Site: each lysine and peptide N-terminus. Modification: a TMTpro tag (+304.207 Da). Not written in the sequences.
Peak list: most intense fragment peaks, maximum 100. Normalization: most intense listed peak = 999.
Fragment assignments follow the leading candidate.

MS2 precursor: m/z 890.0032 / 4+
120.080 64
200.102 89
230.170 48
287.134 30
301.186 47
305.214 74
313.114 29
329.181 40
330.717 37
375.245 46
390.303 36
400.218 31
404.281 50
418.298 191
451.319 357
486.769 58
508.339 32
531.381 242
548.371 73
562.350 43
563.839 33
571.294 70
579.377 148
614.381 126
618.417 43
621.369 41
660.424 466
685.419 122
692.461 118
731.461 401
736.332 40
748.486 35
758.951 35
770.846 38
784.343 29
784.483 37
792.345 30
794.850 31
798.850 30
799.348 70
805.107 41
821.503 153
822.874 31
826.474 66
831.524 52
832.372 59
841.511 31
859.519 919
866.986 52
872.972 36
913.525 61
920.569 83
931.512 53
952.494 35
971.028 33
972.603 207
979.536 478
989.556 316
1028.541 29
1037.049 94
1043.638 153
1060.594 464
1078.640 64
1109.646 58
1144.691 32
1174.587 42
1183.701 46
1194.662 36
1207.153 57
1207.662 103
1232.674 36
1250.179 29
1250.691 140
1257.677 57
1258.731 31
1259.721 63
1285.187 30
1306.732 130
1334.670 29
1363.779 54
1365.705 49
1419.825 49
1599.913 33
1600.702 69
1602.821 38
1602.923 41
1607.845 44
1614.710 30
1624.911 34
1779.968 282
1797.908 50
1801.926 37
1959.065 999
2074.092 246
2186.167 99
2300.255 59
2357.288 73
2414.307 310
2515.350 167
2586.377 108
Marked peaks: y1 (451.32), y2 (614.38), y3 (685.42), y4 (784.48), y5 (913.53), y7 (1109.65), y11 (1602.92), y14++ (979.54), y15++ (1037.05), y16 (2186.17), y19++ (1207.15), y19+++ (805.11), y20++ (1257.68), b1 (418.30), b2 (531.38), b3 (660.42), b4 (731.46), b5 (859.52), b6 (972.60), b7 (1043.64), b8 (1144.69), b10 (1258.73), b13 (1599.91), y14-NH3++ (971.03), y15-NH3++ (1028.54), b5-H2O (841.51), b9-H2O (1183.70), a1 (390.30), a5 (831.52), AQ internal (200.10), ATGG internal (287.13), TGGI internal (329.18), PEESHR internal (736.33), whole tag (305.21), y19++ isotope (1207.66)
Top hit: LLEAQIATGGIIDPEESHRLPVEVAYK
Confidence in the match: confident, 99%
Other possibilities: -
Modified residues: only the fixed ones
Chemical formula: C148[13C]14H264N36[15N]4O48
Theoretical neutral mass: 3555.9798 Da
Precursor error: +1.1 ppm
Backbone bonds with an ion: 19 of 26
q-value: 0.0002
From protein: Plectin (Plec, Q9QXS1)
Protein's organism: Mus musculus
Order not fixed by the main ion series: P14-E16, S17-L20, P21-V22

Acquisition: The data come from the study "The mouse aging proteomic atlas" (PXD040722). Taxon: Mus musculus. Sample details: strain: C57BL/6J; genotype: wild type; mixed in run: ages 6, 15, 24 and 30 months. Protease: trypsin. Note that the instrument was Orbitrap Fusion Lumos.